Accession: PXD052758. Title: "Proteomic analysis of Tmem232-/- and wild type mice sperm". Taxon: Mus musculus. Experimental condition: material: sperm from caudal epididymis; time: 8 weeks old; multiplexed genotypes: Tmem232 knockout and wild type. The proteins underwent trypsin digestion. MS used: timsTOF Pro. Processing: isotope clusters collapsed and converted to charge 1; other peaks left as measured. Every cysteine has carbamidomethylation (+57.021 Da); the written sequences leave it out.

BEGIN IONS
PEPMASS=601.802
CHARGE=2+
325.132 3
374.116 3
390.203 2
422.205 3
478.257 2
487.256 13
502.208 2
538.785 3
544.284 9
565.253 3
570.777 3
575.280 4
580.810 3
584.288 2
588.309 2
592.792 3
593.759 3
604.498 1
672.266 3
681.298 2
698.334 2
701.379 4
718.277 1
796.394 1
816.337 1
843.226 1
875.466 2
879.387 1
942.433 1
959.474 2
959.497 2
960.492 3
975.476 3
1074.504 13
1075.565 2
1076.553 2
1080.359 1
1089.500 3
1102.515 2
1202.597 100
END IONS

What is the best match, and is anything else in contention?
KDEELTPSQR
Chance of being right: 99%
Next best: -

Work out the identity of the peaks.
y3 (390.203) | y4 (487.256) | b4 (502.208) | y5 (588.309) | parent-H2O++ (592.792) | b6-H2O (698.334) | y6 (701.379) | y8-NH3 (942.433) | y8 (959.474) | y9 (1074.504) | parent (1202.597)

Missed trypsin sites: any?
Missed after K1; count 1.

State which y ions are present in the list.
y3, y4, y5, y6, y8 and y9.

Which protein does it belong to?
Membrane-bound glycerophospholipid O-acyltransferase 2 (Mboat2, Q8R3I2), residues 155 to 164.